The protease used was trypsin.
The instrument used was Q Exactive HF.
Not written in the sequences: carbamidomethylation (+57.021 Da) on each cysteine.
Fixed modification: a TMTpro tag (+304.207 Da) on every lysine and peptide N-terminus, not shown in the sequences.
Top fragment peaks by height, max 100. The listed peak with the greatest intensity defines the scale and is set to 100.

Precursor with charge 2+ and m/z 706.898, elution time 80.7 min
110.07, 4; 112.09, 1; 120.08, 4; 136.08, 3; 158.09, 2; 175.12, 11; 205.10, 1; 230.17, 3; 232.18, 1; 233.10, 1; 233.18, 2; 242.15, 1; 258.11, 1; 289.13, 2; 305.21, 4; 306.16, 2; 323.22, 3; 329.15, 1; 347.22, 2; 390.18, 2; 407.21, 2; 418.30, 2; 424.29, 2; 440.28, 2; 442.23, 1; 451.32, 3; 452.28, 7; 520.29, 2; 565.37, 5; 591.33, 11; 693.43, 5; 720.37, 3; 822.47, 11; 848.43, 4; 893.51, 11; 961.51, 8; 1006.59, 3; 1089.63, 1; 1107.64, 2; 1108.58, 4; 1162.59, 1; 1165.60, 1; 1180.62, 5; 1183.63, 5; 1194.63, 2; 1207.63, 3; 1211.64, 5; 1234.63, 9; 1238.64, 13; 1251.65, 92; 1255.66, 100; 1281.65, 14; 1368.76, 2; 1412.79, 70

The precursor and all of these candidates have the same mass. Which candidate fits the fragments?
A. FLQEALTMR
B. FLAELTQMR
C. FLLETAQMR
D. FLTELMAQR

Which one? A, FLQEALTMR.

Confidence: 0.99
Marked peaks:
ion	m/z
imm R-NH3	112.09
imm F	120.08
y1-NH3	158.09
y1	175.12
y2-NH3	289.13
cleaved tag	305.21
y2	306.16
QEA internal	329.15
y3-NH3	390.18
y3	407.21
a1	424.29
LQEA internal	442.23
b1	452.28
y4	520.29
b2	565.37
y5	591.33
b3	693.43
y6	720.37
b4	822.47
y7	848.43
b5	893.51
y8	961.51
b6	1006.59
b7-H2O	1089.63
b7	1107.64
p	1412.79